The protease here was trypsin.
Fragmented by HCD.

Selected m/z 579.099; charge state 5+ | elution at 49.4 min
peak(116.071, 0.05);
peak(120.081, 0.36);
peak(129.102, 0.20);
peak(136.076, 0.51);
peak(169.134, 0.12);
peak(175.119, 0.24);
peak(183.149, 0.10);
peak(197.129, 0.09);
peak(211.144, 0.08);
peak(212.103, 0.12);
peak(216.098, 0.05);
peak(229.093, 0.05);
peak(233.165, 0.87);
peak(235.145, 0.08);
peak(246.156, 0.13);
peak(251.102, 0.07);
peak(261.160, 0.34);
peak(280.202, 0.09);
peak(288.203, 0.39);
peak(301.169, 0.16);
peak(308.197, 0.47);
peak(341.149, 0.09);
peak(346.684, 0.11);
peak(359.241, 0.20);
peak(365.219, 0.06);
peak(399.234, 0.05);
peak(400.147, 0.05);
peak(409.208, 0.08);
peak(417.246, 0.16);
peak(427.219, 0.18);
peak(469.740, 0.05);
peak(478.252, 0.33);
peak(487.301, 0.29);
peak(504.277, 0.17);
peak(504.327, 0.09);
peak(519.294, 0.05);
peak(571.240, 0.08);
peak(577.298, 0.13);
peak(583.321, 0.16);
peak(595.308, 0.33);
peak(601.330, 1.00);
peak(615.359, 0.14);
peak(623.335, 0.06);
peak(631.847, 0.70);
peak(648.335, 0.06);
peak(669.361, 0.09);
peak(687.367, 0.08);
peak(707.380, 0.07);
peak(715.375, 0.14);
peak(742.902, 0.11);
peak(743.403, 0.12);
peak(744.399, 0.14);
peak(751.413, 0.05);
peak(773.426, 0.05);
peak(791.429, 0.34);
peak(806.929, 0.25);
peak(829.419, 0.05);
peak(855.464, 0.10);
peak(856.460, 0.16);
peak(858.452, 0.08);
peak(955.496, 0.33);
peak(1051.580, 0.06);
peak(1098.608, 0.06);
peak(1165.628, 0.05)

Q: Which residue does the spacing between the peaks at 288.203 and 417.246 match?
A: Difference 129.043, in line with glutamate (E) (residue mass 129.043).

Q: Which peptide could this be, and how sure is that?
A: FIKPLSNAYHELAQVYSTNNPSELR
Confidence: almost certain, 99%

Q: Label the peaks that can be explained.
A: 120.08 -> Imm-F; 136.08 -> Imm-Y; 175.12 -> y(1); 183.15 -> internal PL-CO; 211.14 -> internal PL; 212.10 -> internal NP; 216.10 -> internal TN; 229.09 -> internal NN; 233.17 -> a(2); 235.15 -> b(4)-NH3^2; 251.10 -> internal YS; 261.16 -> b(2); 288.20 -> y(2); 301.17 -> y(5)^2; 399.23 -> y(3)-H2O; 417.25 -> y(3); 427.22 -> internal PSEL; 504.28 -> y(4); 583.32 -> y(5)-H2O; 601.33 -> y(5); 707.38 -> b(12)^2; 715.38 -> y(6); 742.90 -> b(13)^2; 743.40 -> b(13)^2 13C; 806.93 -> b(14)^2; 829.42 -> y(7); 856.46 -> b(15)^2

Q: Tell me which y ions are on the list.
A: y1, y2, y3, y4, y5, y6 and y7.